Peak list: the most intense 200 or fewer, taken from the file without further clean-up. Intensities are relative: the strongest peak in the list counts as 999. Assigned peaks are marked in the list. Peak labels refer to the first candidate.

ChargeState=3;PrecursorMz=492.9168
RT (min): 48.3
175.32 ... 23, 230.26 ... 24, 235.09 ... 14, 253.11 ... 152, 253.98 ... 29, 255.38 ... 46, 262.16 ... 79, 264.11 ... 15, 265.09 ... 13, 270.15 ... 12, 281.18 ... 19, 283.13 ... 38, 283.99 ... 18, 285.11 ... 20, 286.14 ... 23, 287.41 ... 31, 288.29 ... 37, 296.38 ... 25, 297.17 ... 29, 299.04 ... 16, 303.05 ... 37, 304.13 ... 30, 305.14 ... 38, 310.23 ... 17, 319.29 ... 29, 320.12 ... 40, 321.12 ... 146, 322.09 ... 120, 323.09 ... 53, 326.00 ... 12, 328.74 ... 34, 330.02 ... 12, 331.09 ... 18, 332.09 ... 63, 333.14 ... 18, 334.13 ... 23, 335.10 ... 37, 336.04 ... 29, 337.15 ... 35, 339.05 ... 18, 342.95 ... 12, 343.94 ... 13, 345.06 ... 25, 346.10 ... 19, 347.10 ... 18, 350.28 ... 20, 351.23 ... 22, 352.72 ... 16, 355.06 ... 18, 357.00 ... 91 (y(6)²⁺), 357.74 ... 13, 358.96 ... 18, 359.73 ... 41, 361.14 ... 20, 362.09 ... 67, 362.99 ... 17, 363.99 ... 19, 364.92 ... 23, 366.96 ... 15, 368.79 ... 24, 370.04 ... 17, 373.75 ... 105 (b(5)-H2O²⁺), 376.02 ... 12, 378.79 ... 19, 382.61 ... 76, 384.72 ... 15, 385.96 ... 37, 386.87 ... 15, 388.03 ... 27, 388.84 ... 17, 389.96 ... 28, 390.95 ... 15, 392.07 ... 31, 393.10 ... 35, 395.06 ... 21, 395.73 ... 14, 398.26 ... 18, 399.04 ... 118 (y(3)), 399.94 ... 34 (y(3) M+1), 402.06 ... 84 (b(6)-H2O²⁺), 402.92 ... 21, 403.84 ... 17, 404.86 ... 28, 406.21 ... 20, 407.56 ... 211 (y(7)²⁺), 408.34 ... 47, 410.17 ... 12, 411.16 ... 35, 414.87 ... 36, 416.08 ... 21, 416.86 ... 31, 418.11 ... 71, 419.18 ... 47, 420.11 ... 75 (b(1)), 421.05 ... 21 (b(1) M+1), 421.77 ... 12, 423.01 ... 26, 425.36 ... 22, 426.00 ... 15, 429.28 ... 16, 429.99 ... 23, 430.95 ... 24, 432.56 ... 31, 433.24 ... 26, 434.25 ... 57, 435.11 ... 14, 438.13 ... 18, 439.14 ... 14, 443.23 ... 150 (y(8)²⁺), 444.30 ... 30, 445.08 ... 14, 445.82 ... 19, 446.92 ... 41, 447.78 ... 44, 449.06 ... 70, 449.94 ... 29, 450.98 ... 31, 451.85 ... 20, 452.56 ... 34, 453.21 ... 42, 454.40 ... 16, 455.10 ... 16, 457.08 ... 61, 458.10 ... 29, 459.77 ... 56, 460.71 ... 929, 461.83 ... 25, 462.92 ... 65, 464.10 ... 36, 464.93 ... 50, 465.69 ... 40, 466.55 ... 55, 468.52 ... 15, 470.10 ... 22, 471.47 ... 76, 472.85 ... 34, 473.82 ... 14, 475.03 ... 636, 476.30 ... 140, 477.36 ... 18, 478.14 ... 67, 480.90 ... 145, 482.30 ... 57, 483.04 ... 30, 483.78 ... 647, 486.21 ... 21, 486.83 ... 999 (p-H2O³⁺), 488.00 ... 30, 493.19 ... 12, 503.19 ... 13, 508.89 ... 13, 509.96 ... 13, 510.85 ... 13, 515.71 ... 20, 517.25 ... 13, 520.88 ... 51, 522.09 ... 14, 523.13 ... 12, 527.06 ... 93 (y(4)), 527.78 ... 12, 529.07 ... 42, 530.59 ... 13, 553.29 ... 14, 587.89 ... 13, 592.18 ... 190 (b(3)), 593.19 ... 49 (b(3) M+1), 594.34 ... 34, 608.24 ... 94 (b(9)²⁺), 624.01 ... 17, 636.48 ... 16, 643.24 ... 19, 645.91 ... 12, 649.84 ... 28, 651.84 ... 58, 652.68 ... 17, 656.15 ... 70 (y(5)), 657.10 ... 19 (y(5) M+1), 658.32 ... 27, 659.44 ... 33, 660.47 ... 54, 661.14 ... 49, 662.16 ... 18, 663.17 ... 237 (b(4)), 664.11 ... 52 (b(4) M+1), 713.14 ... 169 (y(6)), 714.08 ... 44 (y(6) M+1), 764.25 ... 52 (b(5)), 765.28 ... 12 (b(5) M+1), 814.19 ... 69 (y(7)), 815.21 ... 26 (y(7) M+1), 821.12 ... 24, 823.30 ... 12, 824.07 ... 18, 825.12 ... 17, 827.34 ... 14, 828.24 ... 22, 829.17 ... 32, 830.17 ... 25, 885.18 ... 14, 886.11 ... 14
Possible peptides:
1. [TMTpro]-DTAATGEQHSR (99%)
Mods: a TMTpro tag on the N-terminus; Chemical formula: C53[13C]7H98N18[15N]2O23; Share of listed intensity explained: 29%; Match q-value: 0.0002; Source protein: Rab11 family-interacting protein 3 (RAB11FIP3, O75154); Location: 479-489; Species: Homo sapiens; Observed mass: 1475.729 Da; Order taken from the database: T2-A3, S10-R11

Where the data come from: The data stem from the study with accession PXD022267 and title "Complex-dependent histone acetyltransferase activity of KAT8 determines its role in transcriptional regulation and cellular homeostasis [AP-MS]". organism=Homo sapiens. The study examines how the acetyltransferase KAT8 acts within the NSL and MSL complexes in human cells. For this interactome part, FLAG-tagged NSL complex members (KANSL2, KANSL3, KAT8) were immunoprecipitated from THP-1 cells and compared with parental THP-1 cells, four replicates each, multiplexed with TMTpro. Enzyme used for proteolysis: trypsin. The measurements used Orbitrap Fusion Lumos as the mass spectrometer and CID for fragmentation. Fragment m/z values are accurate only to about 0.5.